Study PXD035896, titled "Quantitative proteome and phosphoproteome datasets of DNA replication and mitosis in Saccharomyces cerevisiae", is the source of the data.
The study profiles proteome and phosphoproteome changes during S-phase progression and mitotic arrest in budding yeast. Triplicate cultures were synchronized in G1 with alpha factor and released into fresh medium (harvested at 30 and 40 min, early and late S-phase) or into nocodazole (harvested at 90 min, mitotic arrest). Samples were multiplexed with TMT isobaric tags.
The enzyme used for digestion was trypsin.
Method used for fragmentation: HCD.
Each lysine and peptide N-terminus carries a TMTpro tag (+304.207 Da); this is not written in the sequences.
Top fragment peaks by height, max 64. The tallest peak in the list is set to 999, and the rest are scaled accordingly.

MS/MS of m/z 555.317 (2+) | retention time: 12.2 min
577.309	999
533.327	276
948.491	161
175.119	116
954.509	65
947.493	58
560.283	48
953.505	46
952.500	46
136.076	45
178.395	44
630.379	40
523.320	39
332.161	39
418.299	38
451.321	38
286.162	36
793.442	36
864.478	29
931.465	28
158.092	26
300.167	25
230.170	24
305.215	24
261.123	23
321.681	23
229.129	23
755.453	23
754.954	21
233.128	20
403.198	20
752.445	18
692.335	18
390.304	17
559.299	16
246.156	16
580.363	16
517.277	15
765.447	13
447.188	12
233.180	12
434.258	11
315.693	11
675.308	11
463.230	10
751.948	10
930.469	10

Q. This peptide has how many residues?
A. The peptide has 7 residues.

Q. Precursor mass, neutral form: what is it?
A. 1108.619 Da, calculated as (m/z − 1.00728) × 2.

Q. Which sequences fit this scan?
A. IDPYAAR
ID confidence: high, 99%

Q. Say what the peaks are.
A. y1 (175.119) | y2 (246.156) | y5 (577.309) | y6 (692.335) | b1 (418.299) | b2 (533.327) | b3 (630.379) | b4 (793.442) | b5 (864.478) | y1-NH3 (158.092) | y2-NH3 (229.129) | y3-NH3 (300.167) | y4-NH3 (463.230) | y5-NH3 (560.283) | y6-NH3 (675.308) | a1 (390.304) | a4 (765.447) | int(PY-CO) (233.128) | int(PY) (261.123) | int(PYA) (332.161) | int(PYAA) (403.198) | int(DPYA) (447.188) | imm Y (136.076) | cleaved tag (305.215)

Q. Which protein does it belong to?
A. Mitochondrial intermembrane space cysteine motif-containing protein MIX23 (MIX23, P38162), residues 130 to 136.

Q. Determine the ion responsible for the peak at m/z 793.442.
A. m/z 793.442 is b4: the first 4 residues (IDPY), charge 1+.

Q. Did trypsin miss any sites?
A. Missed sites: 0.